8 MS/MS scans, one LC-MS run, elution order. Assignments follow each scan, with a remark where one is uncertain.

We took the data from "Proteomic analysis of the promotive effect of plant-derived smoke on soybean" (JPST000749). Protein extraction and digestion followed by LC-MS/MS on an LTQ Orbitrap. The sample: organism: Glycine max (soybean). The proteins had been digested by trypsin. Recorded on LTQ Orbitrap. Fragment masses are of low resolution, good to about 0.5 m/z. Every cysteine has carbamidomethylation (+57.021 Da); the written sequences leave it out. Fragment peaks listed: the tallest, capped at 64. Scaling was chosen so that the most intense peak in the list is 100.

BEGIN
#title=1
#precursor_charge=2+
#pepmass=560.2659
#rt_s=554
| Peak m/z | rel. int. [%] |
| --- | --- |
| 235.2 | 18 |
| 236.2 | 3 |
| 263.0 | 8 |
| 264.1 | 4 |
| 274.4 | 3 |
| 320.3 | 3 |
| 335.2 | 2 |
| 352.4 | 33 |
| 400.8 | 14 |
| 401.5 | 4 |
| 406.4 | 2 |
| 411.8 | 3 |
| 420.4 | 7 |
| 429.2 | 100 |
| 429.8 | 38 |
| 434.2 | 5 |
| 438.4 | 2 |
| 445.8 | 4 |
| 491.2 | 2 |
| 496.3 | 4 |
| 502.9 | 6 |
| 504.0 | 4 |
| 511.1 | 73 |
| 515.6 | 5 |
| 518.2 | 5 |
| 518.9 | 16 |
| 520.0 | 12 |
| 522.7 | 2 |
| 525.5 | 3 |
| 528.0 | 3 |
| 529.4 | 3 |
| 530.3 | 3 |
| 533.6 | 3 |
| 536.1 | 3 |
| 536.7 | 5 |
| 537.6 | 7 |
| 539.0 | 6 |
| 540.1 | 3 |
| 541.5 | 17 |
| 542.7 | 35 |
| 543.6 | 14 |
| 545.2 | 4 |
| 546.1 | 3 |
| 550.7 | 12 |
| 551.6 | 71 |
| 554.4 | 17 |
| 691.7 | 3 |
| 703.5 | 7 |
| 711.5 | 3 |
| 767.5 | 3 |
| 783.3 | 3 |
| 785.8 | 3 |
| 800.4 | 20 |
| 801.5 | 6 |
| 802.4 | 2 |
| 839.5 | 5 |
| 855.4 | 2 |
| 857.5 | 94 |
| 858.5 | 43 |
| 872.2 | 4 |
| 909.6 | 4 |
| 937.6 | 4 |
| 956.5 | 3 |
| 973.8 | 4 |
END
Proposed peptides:
* VYGPHCASTK | 99%
Molecular formula: C48H74N14O15S
Bond coverage: 7 of 9
Fragment ions: a2 at 235.2 | b2 at 263.0 | b3 at 320.3 | y3 at 335.2 | y6²⁺ at 352.4 | y7²⁺ at 400.8 | y4 at 406.4 | y8²⁺ at 429.2 | y9²⁺ at 511.1 | p-H2O²⁺ at 551.6 | b5 at 554.4 | y7 at 800.4 | y7+i at 801.5 | y8-H2O at 839.5 | y8 at 857.5 | y8+i at 858.5

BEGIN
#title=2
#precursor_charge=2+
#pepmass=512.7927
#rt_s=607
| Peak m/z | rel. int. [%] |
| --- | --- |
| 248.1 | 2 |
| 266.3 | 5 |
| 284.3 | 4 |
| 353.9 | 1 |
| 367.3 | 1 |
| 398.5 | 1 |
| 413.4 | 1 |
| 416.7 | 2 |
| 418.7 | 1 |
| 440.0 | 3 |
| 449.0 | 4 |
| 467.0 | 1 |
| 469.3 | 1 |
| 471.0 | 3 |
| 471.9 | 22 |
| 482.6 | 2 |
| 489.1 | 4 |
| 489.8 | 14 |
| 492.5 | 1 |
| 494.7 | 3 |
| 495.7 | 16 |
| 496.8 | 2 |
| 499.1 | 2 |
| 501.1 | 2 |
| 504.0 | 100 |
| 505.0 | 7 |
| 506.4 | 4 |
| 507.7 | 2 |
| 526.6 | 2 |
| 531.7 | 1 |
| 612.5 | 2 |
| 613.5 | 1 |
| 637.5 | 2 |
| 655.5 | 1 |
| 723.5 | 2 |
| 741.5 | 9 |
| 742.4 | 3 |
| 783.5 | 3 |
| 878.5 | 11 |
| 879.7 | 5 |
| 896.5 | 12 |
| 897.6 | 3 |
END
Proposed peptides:
* KLQEIEHK | 99%
Molecular formula: C45H77N13O14
Bond coverage: 4 of 7
Fragment ions: y2-H2O at 266.3 | y2 at 284.3 | y7²⁺ at 449.0 | p-H2O²⁺ at 504.0 | b6-H2O at 723.5 | b6 at 741.5 | b6+i at 742.4 | y6 at 783.5 | b7 at 878.5 | b7+i at 879.7 | y7 at 896.5 | y7+i at 897.6

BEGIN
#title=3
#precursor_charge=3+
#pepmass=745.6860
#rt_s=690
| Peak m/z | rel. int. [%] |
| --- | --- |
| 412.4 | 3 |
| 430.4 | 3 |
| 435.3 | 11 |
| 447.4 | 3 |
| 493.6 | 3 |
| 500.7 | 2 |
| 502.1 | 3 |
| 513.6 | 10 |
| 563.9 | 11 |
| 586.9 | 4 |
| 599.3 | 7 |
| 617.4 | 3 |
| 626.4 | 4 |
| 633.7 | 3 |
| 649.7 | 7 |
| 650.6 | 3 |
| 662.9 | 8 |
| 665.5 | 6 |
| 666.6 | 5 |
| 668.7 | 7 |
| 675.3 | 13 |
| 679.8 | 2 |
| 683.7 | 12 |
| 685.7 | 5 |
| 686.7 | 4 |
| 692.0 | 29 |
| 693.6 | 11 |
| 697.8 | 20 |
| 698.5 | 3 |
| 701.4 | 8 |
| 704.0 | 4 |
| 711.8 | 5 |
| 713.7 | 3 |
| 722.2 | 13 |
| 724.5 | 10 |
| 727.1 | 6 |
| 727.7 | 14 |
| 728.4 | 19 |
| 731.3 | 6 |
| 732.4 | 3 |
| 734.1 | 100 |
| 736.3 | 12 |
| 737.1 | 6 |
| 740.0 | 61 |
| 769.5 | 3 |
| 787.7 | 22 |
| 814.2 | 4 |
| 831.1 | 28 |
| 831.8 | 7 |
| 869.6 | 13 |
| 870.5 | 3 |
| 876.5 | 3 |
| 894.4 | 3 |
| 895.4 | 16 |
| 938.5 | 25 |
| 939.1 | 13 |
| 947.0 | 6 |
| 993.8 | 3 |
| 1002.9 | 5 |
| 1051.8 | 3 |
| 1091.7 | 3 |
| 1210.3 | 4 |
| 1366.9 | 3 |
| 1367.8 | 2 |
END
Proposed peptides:
* GSSQSQSSTSTATRPGPAGM(ox)APR | 95%
Molecular formula: C87H147N31O36S
Bond coverage: 10 of 22
Fragment ions: y9²⁺ at 435.3 | b5 at 447.4 | y10²⁺ at 513.6 | y11²⁺ at 563.9 | y12²⁺ at 599.3 | b14-NH3²⁺ or b14-H2O²⁺ at 675.3 | b14²⁺ at 683.7 | y14²⁺ at 693.6 | y21³⁺ at 697.8 | b8-H2O at 731.3 | p-H2O³⁺ at 740.0 | y16²⁺ at 787.7 | y17²⁺ at 831.1 | y9 at 869.6 | y9+i at 870.5 | y18²⁺ at 895.4 | b20²⁺ at 947.0

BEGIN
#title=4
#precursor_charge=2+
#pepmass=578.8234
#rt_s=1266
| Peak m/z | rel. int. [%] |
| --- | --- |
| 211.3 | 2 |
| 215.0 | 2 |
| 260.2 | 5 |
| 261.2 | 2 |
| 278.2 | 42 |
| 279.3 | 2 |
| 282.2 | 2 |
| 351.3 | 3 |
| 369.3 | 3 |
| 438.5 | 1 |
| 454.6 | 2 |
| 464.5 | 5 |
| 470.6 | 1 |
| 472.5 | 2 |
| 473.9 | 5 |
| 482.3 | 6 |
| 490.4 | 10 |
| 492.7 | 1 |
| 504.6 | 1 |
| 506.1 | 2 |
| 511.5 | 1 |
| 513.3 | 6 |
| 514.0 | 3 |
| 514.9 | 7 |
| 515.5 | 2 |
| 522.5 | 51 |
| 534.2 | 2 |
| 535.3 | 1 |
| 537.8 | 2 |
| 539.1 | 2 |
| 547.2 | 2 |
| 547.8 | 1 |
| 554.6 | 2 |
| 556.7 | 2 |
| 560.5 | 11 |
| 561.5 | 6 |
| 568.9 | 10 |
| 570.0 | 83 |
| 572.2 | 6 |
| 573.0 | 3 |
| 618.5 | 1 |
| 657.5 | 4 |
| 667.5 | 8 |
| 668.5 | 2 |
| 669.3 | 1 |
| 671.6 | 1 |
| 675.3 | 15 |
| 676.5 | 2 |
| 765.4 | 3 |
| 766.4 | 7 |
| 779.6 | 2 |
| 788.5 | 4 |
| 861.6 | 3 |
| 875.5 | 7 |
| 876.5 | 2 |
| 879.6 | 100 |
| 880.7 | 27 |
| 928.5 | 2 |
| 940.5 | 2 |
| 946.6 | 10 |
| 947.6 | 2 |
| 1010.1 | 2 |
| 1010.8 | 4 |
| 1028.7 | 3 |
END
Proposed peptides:
* IPASLGKPDMK | 99%
Molecular formula: C51H89N13O15S
Bond coverage: 7 of 10
Fragment ions: y2-H2O at 260.2 | y2 at 278.2 | b4-H2O at 351.3 | b4 at 369.3 | y9²⁺ at 473.9 | b5 at 482.3 | y4 at 490.4 | y10²⁺ at 522.5 | p-H2O²⁺ at 570.0 | y6-H2O at 657.5 | b7 at 667.5 | b7+i at 668.5 | y6 at 675.3 | y6+i at 676.5 | y7 at 788.5 | b9-H2O at 861.6 | y8 at 875.5 | y8+i at 876.5 | b9 at 879.6 | b9+i at 880.7 | y9 at 946.6 | y9+i at 947.6

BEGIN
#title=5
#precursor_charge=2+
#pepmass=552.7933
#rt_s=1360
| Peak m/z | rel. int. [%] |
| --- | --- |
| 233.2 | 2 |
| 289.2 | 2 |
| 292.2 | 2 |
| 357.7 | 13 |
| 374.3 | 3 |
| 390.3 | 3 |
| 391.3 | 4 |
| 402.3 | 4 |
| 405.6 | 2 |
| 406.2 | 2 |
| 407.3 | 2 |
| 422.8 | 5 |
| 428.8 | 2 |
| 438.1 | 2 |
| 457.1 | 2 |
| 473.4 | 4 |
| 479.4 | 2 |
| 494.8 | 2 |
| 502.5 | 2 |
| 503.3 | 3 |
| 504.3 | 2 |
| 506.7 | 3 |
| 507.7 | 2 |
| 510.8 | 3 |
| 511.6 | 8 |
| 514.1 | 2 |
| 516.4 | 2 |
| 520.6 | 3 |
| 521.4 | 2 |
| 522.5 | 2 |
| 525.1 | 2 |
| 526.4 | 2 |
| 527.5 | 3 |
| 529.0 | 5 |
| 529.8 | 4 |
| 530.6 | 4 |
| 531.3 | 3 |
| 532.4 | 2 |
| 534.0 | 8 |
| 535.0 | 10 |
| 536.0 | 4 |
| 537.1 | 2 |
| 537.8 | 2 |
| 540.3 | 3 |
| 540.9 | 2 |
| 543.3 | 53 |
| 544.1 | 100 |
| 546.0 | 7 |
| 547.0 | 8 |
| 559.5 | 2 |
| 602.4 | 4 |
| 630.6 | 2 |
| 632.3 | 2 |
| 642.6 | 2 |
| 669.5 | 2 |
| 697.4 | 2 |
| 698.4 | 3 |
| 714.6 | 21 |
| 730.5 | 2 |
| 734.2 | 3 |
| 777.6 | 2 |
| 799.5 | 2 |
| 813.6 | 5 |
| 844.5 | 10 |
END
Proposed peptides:
* FLNQEAINR | 95%
Molecular formula: C48H77N15O15
Bond coverage: 6 of 8
Fragment ions: y2 at 289.2 | y3 at 402.3 | y4 at 473.4 | b4 at 503.3 | p-H2O²⁺ at 544.1 | y5 at 602.4 | y6 at 730.5 | y7 at 844.5

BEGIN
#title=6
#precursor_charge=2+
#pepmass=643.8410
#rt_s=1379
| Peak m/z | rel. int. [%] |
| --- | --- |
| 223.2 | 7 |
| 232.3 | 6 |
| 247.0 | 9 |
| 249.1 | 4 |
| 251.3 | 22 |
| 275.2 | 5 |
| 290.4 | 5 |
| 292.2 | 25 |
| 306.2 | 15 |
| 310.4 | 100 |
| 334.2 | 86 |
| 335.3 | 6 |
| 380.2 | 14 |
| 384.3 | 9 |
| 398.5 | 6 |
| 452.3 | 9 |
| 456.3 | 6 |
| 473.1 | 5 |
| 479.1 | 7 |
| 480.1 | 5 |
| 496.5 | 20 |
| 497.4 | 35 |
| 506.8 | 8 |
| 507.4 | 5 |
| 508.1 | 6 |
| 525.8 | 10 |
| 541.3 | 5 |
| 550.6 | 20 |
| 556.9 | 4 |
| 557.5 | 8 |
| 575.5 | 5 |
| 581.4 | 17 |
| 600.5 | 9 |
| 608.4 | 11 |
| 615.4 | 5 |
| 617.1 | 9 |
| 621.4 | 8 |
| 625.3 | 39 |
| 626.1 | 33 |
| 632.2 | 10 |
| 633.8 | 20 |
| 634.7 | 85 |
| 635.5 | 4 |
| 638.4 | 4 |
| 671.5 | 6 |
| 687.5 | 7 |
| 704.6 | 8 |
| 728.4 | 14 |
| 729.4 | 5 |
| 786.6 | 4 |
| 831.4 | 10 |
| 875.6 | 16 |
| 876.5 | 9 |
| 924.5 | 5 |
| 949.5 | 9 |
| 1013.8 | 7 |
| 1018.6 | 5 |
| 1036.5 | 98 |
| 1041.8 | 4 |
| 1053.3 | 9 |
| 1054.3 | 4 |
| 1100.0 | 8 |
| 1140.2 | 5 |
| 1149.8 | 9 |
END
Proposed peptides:
* HISYGEGSPLVK | 99%
Molecular formula: C58H91N15O18
Bond coverage: 6 of 11
Fragment ions: a2 at 223.2 | b2 at 251.3 | a3 at 310.4 | y4 at 456.3 | y11²⁺ at 575.5 | y6 at 600.5 | p-H2O²⁺ at 634.7 | b6 at 687.5 | y8 at 786.6 | b8 at 831.4 | y9 at 949.5 | y10-H2O at 1018.6 | y10 at 1036.5 | y11 at 1149.8

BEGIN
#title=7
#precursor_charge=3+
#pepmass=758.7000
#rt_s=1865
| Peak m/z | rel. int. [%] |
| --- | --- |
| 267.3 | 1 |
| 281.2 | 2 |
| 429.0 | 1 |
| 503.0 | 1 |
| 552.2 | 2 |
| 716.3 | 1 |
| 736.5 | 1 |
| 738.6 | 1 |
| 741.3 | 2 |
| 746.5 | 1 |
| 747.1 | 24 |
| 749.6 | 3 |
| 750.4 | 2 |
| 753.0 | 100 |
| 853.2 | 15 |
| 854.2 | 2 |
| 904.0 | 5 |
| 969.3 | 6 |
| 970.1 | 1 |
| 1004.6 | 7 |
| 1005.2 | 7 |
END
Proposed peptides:
* EHAMTPVPQFTSPDYKPSNK | 60%
Fragment ions: b5-H2O at 552.2 | p-H2O³⁺ at 753.0 | y15²⁺ at 853.2 | y17²⁺ at 969.3 | y18²⁺ at 1004.6

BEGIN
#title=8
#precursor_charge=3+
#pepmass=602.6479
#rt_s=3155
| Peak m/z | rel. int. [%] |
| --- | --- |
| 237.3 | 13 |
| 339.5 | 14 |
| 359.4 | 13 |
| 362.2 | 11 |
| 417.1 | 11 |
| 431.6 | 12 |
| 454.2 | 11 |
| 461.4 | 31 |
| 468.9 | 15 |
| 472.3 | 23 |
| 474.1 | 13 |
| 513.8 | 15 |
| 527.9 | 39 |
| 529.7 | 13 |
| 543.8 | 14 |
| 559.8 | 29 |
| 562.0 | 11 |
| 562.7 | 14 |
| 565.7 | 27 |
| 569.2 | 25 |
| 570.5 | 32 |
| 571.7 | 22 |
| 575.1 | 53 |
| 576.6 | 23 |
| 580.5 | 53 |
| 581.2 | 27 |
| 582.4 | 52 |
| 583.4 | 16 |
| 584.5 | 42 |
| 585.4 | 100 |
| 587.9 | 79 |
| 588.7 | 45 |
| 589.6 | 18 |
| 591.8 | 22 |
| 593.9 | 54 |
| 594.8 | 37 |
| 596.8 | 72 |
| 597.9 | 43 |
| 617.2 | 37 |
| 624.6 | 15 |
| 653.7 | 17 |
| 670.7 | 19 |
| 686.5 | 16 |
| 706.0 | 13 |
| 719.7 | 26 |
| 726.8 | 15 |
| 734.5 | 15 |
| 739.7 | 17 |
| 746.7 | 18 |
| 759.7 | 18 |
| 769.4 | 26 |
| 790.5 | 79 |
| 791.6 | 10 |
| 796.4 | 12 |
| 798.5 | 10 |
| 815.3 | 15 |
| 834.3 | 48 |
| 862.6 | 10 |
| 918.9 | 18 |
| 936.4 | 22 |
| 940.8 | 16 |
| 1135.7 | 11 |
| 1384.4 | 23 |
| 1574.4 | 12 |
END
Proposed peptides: none found